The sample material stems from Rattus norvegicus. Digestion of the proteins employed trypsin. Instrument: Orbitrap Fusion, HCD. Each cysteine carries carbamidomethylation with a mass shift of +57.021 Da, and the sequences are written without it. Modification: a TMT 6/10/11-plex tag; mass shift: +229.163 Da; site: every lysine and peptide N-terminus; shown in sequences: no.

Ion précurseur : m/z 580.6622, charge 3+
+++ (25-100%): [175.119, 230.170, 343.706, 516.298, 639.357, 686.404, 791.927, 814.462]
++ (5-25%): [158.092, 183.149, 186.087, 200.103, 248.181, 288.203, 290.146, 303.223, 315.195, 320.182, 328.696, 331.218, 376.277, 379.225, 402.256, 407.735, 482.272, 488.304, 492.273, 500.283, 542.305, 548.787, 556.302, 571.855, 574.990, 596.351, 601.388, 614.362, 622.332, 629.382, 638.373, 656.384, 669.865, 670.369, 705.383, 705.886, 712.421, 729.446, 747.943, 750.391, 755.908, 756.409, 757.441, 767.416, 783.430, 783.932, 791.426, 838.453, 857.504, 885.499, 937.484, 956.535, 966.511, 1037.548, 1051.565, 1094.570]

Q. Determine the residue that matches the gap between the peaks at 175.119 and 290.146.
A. The peaks are 115.027 apart, matching aspartate (D) with residue mass 115.027.

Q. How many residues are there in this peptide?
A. 15 residues.

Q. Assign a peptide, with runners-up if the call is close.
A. TANLGAGAAQPLRDR
Estimated probability: 99%
Alternative assignments: nothing close

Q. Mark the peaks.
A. 158.092 y1-17, 175.119 y1, 186.087 int AN, 200.103 int AQ, 230.170 tag ion, 290.146 y2, 303.223 a1, 320.182 y5-17^2, 328.696 y5^2, 331.218 b1, 402.256 b2, 482.272 int PLRD, 488.304 a3, 492.273 y9^2, 516.298 b3, 542.305 y4-17, 556.302 y11^2, 574.990 precursor-17^3, 601.388 a4, 629.382 b4, 638.373 y5-18, 639.357 y5-17, 656.384 y5, 669.865 y13^2, 670.369 y13^2 M+1, 686.404 b5, 705.383 y14^2, 705.886 y14^2 M+1, 729.446 a6, 757.441 b6, 767.416 y6-17, 783.430 b14^2, 783.932 b14^2 M+1, 814.462 b7, 838.453 y7-17, 857.504 a8, 885.499 b8, 956.535 b9, 966.511 y9-17, 1037.548 y10-17, 1094.570 y11-17

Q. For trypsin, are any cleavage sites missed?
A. Yes; the enzyme missed 1, after R13.

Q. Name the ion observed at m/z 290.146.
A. Peak m/z 290.146 -> y2: the last 2 residues (DR), charge 1+.

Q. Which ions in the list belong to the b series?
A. b1, b2, b3, b4, b5, b6, b7, b8, b9 and b14.

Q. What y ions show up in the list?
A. y1, y2, y5, y9, y11, y13 and y14.